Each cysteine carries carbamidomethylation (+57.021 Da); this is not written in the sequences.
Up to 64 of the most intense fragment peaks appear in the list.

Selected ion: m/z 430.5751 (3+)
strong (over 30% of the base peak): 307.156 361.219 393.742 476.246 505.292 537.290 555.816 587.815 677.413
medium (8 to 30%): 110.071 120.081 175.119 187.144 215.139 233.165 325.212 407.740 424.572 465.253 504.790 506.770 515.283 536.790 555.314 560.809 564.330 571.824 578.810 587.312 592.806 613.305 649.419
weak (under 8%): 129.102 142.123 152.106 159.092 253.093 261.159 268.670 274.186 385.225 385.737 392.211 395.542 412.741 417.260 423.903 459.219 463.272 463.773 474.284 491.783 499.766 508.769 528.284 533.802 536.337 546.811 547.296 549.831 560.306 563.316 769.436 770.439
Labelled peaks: 476.246 (y4), 677.413 (b5), 361.219 (y3), 307.156 (y5 2+), 110.071 (Imm-H), 571.824 (y9 2+), 515.283 (y8 2+), 120.081 (Imm-F), 407.740 (b6 2+), 613.305 (y5), 424.572 (p-H2O 3+), 465.253 (b7 2+), 649.419 (a5), 175.119 (y1), 564.330 (b4), 506.770 (y8-NH3 2+), 233.165 (a2), 417.260 (b3), 508.769 (b8 2+), 563.316 (y9-NH3 2+), 261.159 (b2), 253.093 (int HD), 536.337 (a4), 274.186 (y2), 459.219 (y4-NH3), 499.766 (b8-H2O 2+)
Peptide call: FIRFLHDSVR
Chance of being right: 99%
Error: -0.4 ppm | Explained intensity: 45% | Bond coverage: 9 of 9 | Precursor neutral mass: 1288.703 Da | Stretches of unproven order: none

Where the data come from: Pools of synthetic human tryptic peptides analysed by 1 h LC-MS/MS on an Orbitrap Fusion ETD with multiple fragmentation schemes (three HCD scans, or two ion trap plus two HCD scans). Sample details: run type: standard. Spectra were acquired by HCD fragmentation. Source: synthetic peptides.